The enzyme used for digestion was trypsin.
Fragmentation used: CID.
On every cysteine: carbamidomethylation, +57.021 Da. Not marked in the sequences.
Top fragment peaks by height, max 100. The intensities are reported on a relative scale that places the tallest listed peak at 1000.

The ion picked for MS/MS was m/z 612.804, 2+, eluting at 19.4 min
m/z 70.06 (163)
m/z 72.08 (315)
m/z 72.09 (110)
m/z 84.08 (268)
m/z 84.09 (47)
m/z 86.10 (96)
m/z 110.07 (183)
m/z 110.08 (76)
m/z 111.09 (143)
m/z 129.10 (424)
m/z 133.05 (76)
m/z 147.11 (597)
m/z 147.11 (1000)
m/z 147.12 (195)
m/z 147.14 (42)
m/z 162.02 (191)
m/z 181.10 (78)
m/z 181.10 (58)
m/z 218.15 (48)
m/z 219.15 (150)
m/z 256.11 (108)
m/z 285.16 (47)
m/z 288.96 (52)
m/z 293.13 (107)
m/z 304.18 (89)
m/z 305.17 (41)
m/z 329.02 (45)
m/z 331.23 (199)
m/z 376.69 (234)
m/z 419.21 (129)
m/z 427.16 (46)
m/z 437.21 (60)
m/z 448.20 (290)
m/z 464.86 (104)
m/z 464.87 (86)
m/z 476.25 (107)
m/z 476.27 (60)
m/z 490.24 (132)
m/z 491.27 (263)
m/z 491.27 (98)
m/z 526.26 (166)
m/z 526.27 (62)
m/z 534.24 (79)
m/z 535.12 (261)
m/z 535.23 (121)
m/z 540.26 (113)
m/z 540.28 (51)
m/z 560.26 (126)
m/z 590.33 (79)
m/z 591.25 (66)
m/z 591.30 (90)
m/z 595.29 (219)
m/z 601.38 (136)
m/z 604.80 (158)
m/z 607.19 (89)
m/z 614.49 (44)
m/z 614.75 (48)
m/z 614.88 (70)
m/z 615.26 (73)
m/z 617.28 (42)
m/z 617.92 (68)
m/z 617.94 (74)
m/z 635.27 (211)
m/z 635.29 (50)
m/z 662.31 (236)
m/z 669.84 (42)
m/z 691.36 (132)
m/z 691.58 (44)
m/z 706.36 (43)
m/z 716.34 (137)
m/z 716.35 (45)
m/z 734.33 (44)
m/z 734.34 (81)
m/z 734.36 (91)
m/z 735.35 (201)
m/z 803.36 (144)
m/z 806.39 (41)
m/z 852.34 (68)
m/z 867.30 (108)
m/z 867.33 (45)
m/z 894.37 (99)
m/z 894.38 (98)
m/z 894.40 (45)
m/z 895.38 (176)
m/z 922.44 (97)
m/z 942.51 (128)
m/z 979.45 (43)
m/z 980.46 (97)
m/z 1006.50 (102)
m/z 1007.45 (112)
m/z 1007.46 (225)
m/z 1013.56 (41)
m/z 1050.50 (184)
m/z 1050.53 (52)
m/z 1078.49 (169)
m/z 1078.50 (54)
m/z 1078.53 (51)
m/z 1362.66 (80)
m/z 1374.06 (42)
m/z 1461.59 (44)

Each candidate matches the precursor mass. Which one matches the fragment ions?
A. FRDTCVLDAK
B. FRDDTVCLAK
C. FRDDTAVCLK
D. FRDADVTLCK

Choose B, FRDDTVCLAK. b and y ions that find a matching peak: 5 for A, 12 for B, 7 for C and 5 for D.

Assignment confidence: high
Fragment assignments:
72.08	V immonium
84.08	K-NH3 immonium
86.10	L/I immonium
129.10	y1-H2O
147.11	y1
304.18	b2
331.23	y3
419.21	b3
491.27	y4
534.24	b4
590.33	y5
617.28	b5-H2O
635.27	b5
716.34	b6-H2O
734.34	b6
894.38	b7
1007.46	b8
1050.50	a9
1078.50	b9